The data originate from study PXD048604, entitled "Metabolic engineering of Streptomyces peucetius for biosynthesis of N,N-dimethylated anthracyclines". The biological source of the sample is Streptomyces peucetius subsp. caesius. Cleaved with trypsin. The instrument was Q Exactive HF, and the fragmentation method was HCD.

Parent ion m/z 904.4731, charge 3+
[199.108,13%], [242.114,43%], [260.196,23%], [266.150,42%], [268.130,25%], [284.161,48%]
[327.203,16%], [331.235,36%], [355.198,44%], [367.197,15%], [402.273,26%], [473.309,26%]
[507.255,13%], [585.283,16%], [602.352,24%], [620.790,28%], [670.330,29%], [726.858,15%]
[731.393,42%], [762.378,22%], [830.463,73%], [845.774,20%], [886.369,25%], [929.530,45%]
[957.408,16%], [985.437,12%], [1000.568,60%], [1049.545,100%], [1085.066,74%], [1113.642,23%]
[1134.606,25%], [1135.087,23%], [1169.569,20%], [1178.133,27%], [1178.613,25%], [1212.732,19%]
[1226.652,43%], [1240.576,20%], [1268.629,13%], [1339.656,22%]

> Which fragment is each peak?
TP internal 199.108; b3-H2O 242.114; y2 260.196; PSV-H2O internal 266.150; PSV internal 284.161; AAAL internal 327.203; y3 331.235; PSVA internal 355.198; y4 402.273; y5 473.309; y6 602.352; y7 731.393; y8 830.463; y9 929.530; y10 1000.568; y19^2 1049.545; y20^2 1085.066; y11 1113.642; y21^2 1134.606; y22^2 1178.133; y12 1212.732; y23^2 1226.652

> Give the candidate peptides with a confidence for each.
1. ASTPSVAPC[Carbamidomethyl]ERVEDVLAVVEEAAALK	99%

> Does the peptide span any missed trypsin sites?
1 skipped, after R11.

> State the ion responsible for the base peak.
The peak at m/z 1049.545 comes from y19^2, that is, the last 19 residues (PCERVEDVLAVVEEAAALK), charge 2+.

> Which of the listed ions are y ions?
y2, y3, y4, y5, y6, y7, y8, y9, y10, y11, y12, y19, y20, y21, y22 and y23.